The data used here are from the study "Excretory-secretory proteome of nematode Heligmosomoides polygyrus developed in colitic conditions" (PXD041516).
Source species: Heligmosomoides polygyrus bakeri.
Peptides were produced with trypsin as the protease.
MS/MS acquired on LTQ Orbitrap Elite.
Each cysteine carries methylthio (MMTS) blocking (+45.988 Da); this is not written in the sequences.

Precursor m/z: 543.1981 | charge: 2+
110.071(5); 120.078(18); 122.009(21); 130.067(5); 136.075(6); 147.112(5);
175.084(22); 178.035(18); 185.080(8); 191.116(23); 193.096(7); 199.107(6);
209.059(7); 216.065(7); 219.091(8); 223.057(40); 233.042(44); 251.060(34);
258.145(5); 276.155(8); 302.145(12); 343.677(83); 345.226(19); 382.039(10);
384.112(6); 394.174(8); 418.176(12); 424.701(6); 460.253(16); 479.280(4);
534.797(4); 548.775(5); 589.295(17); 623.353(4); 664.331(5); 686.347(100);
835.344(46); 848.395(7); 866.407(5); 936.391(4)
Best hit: CTCPEDLGR (almost certain, 99%)
Modified residues: only the fixed ones
Calculated monoisotopic mass: 1084.3810 Da
Mass error: +0.6 ppm
Matched intensity: 61%
Bond coverage: 6 of 8
Peak identities:
  345.226 y3+
  460.253 y4+
  589.295 y5+
  686.347 y6+
  343.677 y6++
  835.344 y7+
  418.176 y7++
  936.391 y8+
  233.042 b2-H2O+
  382.039 b3-H2O+
  122.009 a1+
  223.057 a2+